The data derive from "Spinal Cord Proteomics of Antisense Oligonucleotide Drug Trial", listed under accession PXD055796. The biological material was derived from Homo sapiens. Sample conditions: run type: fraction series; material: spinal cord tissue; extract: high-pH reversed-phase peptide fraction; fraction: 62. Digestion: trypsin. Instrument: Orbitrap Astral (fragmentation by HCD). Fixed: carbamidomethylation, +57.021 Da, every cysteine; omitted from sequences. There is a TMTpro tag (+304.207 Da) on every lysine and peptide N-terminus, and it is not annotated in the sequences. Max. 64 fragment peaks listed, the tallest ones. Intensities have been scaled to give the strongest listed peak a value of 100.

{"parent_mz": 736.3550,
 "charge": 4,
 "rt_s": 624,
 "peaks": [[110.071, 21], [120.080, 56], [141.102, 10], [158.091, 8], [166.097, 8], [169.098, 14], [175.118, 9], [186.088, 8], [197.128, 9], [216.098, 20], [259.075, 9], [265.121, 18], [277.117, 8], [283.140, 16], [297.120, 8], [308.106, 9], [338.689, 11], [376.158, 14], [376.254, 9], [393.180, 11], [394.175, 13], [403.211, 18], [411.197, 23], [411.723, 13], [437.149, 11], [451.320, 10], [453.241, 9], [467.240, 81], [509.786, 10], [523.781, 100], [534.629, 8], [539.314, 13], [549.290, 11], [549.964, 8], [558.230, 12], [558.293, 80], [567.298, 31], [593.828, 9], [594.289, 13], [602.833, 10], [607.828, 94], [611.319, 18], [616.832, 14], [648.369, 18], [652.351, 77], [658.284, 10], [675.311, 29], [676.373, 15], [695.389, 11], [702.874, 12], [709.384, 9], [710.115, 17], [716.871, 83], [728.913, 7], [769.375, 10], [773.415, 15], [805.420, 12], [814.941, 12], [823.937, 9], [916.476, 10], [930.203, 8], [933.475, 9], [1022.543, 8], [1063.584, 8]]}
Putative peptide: AYHEQLSVAEITNACFEPANQM[Oxidation]V
Estimated confidence: 0.99
Formula: C121[13C]7H197N31[15N]2O42S2; Monoisotopic mass: 2941.3911 Da; Error: -0.1 ppm; Matched intensity: 76%; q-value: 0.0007; Peptide ends: one end was not made by the enzyme; Residues whose order the peaks leave open: N13-A14, C15-E17, P18-N20, M22-V23
Matched peaks:
H immonium	110.071
F immonium	120.080
internal-PA-CO	141.102
internal-NA-CO	158.091
internal-PA	169.098
internal-NA	186.088
internal-TN	216.098
y2	265.121
internal-FE	277.117
internal-PAN	283.140
internal-CF	308.106
b3++	338.689
b1	376.254
y3	393.180
b4++	403.211
internal-PANQ	411.197
internal-CFE	437.149
b5++	467.240
b6++	523.781
b2	539.314
internal-YHEQ	558.230
b7-H2O++	558.293
b7++	567.298
b8-H2O++	607.828
b8++	616.832
b9++	652.351
y6-NH3	658.284
y6	675.311
b3	676.373
b10++	716.871
b11++	773.415
b4	805.420
b12++	823.937
b14++	916.476
b5	933.475